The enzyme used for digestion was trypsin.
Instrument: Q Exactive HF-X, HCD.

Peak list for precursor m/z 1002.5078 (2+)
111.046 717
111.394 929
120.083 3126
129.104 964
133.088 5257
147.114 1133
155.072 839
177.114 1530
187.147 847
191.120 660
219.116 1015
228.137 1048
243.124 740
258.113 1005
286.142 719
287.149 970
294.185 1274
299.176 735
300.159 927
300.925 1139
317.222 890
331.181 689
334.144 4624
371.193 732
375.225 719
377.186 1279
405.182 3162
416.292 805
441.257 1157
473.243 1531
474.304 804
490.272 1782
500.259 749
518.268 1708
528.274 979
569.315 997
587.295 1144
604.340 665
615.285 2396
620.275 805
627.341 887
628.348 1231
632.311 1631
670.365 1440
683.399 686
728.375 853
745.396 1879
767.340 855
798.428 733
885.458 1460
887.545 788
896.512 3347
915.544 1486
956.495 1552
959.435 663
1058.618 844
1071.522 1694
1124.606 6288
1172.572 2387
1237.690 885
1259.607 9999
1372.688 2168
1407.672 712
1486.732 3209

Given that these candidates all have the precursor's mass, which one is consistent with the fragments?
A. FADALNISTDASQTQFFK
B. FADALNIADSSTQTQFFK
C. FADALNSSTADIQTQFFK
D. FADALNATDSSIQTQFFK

A, FADALNISTDASQTQFFK. Matching the b and y ions to the spectrum gives 19 for A, 15 for B, 13 for C and 13 for D.

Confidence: high, 99%
What each peak is:
y1 147.11
y2 294.19
y3 441.26
y4 569.32
y5 670.37
y6 798.43
y7 885.46
y8 956.50
y9 1071.52
y10 1172.57
y11 1259.61
y12 1372.69
y13 1486.73
b2 219.12
b3 334.14
b4 405.18
b5 518.27
b6 632.31
b7 745.40
y1-H2O 129.10
b5-H2O 500.26
b6-NH3 615.29
b7-NH3 728.38
a2 191.12
a4 377.19
a5 490.27
internal LN 228.14
internal ADA 258.11
internal ALN 299.18
internal DAL 300.16
imm. F 120.08